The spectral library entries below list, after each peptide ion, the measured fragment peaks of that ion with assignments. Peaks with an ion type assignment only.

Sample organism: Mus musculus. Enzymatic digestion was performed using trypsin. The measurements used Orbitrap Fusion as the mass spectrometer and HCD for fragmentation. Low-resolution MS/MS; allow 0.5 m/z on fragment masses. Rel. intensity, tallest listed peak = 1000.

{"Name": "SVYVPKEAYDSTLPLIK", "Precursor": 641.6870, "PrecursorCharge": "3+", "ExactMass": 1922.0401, "peak_list": [[159.1, 1000, "a2"], [738.0, 899, "y13++"], [136.0, 587, "imm(Y)"], [187.1, 360, "b2"], [470.4, 317, "y4"], [129.1, 309, "y1-H2O"], [350.1, 183, "b3"], [1249.6, 162, "y11"], [147.2, 150, "y1"], [787.4, 126, "y14++"], [868.8, 126, "y15++"], [1120.6, 109, "y10"], [886.5, 98, "y8"], [471.3, 84, "y4 13C"], [355.2, 83, "y3-H2O"], [1250.6, 80, "y11 13C"], [583.4, 77, "y5"], [1474.8, 71, "y13"], [561.3, 69, "y10++"], [1049.5, 69, "y9"], [1121.6, 67, "y10 13C"], [1050.6, 49, "y9 13C"], [1475.8, 48, "y13 13C"]]}
Confidence: 99%

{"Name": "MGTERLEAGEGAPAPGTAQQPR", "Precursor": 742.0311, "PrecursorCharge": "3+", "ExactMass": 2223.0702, "peak_list": [[427.8, 1000, "y8++"], [854.4, 755, "y8"], [1202.5, 661, "b12"], [1022.5, 582, "y10"], [855.4, 255, "y8 13C"], [1203.5, 227, "b12 13C"], [1174.5, 220, "a12"], [1023.5, 190, "y10 13C"], [566.3, 153, "b11++"], [511.7, 146, "y10++"], [925.4, 142, "y9"], [1370.6, 140, "b14"], [757.3, 119, "y7"], [1131.4, 111, "b11"], [650.5, 87, "b13++"], [528.3, 87, "y4"], [1371.6, 85, "b14 13C"], [817.4, 81, "b7"], [1074.5, 74, "b10"], [463.4, 70, "y9++"], [888.4, 60, "b8"], [945.4, 58, "b9"], [1132.4, 57, "b11 13C"], [601.7, 56, "b12++"], [272.2, 52, "y2"], [1005.5, 49, "y10-NH3"], [926.6, 42, "y9 13C"]]}
Confidence: 99%

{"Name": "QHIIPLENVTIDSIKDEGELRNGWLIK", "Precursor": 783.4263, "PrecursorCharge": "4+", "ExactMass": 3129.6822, "peak_list": [[880.6, 1000, "y23+++"], [1044.2, 847, "y18++"], [249.0, 534, "b2-NH3"], [362.2, 510, "b3-NH3"], [993.7, 469, "y17++"], [918.4, 445, "y24+++"], [937.1, 396, "y16++"], [1215.4, 322, "y21++"], [475.3, 307, "b4-NH3"], [379.3, 242, "b3"], [147.1, 236, "y1"], [266.1, 236, "b2"], [129.1, 226, "y1-H2O"], [1320.5, 209, "y23++"], [474.2, 172, "b4-H2O"], [248.1, 169, "b2-H2O"], [492.1, 166, "b4"], [1150.9, 165, "y20++"], [1093.9, 151, "y19++"], [187.2, 151, "y3++"], [522.9, 121, "b9++"], [363.1, 112, "b3-NH3 13C"], [668.4, 110, "b18+++"]]}
Confidence: 99%